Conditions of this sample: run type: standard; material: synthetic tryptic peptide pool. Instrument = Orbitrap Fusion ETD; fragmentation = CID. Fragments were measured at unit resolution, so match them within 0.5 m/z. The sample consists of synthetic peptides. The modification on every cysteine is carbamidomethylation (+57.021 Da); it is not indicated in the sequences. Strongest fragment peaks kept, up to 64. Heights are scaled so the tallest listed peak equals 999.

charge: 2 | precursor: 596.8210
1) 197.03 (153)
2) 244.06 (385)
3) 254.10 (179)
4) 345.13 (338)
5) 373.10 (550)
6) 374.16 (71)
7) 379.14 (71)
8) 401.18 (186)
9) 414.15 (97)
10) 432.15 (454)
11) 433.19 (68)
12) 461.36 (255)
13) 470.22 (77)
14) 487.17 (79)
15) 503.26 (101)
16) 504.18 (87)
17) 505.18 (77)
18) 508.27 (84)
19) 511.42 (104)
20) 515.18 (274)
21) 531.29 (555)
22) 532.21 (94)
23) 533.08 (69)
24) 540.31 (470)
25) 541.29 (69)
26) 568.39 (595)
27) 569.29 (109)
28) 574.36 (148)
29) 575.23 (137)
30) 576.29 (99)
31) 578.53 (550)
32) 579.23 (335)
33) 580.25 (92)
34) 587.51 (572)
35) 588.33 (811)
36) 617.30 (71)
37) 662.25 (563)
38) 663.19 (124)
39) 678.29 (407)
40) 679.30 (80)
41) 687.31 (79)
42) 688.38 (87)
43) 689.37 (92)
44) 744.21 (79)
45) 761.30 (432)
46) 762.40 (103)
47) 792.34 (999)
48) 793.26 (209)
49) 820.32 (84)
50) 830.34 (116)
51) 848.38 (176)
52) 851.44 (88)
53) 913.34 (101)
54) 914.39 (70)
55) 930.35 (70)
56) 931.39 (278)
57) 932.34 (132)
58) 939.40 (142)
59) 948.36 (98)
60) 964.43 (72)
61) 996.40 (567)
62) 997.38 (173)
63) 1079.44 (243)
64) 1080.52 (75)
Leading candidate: no peptide assigned